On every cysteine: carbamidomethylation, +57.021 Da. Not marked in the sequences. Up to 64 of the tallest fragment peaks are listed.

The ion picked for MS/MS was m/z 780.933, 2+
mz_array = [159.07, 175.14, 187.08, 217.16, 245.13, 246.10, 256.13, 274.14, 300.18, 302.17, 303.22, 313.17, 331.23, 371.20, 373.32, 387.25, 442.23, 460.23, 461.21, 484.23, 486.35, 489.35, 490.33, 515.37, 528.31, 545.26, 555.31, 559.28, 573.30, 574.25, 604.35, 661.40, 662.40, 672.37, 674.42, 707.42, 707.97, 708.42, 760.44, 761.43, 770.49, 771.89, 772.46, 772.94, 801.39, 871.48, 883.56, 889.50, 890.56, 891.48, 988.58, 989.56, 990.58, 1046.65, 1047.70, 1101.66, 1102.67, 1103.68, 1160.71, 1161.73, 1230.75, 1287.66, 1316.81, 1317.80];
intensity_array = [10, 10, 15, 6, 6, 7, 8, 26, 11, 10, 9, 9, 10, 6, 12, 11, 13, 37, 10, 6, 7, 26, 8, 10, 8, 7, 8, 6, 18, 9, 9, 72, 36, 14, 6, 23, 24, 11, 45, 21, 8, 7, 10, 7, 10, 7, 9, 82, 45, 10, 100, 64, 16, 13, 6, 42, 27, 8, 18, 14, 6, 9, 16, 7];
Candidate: FPGVNYIVRPDGVK
Estimated probability: 0.99
Calculated mass: 1559.8460 Da | Matched intensity: 28% | Cleavages seen: 8 of 13 | Organism: Nitrosopumilus maritimus | Measured neutral mass: 1559.851 Da | Stretches of unproven order: N5-Y6, V8-D11, V13-K14
Explained peaks: y2 at 246.10, y3 at 303.22, y7 at 770.49, y8 at 883.56, y10 at 1160.71, y12 at 1316.81, y13^2 at 707.42, b2 at 245.13, b3 at 302.17, b6-NH3 at 661.40, a2 at 217.16, a3 at 274.14, a4 at 373.32, a11 at 1230.75, y5 or b5 at 515.37, y9 or b9 at 1046.65, precursor-H2O^2 at 771.89, b6-NH3 M+1 at 662.40, y10 M+1 at 1161.73, y12 M+1 at 1317.80

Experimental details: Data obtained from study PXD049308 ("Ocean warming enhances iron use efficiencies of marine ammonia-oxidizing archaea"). The biological source of the sample is Nitrosopumilus maritimus SCM1. Experimental condition: strain: SCM1; material: whole cells; medium: trace metal clean medium with 1 mM ammonia. Digestion protease: trypsin. Instrument | Orbitrap Fusion. Fragment masses are of low resolution, good to about 0.5 m/z.